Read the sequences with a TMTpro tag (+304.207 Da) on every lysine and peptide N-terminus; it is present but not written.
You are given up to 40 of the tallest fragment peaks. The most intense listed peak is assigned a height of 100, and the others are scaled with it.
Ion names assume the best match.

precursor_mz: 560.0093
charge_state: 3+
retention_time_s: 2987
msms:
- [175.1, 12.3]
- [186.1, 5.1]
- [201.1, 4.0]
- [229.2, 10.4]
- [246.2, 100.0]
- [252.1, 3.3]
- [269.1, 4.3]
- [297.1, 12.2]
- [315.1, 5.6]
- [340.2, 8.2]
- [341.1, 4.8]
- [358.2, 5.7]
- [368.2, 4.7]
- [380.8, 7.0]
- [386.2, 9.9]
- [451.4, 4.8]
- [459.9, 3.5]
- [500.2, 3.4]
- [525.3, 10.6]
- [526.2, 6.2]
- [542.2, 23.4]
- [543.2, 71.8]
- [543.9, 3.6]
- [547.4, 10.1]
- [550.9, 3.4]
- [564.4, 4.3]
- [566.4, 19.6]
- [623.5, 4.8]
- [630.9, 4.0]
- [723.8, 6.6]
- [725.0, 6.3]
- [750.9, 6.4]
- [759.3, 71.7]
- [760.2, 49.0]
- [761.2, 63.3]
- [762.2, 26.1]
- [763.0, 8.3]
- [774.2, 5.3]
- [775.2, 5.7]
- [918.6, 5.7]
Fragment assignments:
451.4	y1
564.4	y2
918.6	y6
459.9	y6++
566.4	y8++
630.9	y9++
547.4	b2
380.8	b4++
Best hit: IEGRPGAELK
Probability: 90%
Formula: C62[13C]14H130N16[15N]4O21; Cleavages seen: 5 of 9; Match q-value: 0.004; Observed mass: 1677.006 Da

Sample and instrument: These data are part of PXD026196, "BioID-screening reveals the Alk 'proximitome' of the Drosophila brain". Sampled organism(s): Drosophila melanogaster. The digest was prepared with trypsin. Fragmentation was carried out by CID, with Orbitrap Fusion Lumos as the instrument. MS2 resolution: low (0.5 m/z tolerance).